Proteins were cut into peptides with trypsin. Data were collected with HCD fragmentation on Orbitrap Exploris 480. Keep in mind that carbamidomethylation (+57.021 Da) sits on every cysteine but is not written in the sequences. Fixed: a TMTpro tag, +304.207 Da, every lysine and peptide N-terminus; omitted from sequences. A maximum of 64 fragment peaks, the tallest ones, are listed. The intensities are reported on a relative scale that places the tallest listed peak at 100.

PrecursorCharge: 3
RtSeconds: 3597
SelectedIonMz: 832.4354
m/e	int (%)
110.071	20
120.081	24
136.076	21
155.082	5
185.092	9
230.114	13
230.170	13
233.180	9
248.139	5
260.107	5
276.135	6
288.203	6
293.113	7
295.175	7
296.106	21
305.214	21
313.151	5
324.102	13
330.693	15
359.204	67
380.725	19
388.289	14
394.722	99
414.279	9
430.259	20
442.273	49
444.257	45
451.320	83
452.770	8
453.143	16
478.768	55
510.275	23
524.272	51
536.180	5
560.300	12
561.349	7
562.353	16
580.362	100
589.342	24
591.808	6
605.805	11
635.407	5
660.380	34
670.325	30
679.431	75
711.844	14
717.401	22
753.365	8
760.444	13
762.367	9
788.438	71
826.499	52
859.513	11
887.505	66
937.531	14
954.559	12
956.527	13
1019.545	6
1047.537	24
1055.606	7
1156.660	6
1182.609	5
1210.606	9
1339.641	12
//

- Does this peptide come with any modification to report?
  No modification to report.

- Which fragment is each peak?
  451.32 y1, 580.36 y2, 679.43 y3, 826.50 y4, 954.56 y5, 1055.61 y6, 1156.66 y7, 442.27 b1, 589.34 b2, 295.18 b2 2+, 660.38 b3, 330.69 b3 2+, 717.40 b4, 359.20 b4 2+, 788.44 b5, 394.72 b5 2+, 887.51 b6, 444.26 b6 2+, 1047.54 b7, 524.27 b7 2+, 1210.61 b8, 605.81 b8 2+, 1339.64 b9, 670.33 b9 2+, 562.35 y2-H2O, 937.53 y5-NH3, 711.84 b10-H2O 2+, 762.37 b11-H2O 2+, 414.28 a1, 561.35 a2, 760.44 a5, 859.51 a6, 1019.55 a7, 1182.61 a8, 230.11 internal-TQ, 248.14 internal-QF-CO, 260.11 internal-VC, 276.14 internal-QF, 293.11 internal-YE, 296.11 internal-CY-CO, 324.10 internal-CY, 453.14 internal-CYE, 110.07 imm. H, 120.08 imm. F, 136.08 imm. Y, 305.21 tag ion

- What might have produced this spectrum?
  HFAGAVCYETTQFVEK 99%

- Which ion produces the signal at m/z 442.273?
  m/z 442.273 is b1: the first residue (H), charge 1+.

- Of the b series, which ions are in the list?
  b1, b2, b3, b4, b5, b6, b7, b8 and b9.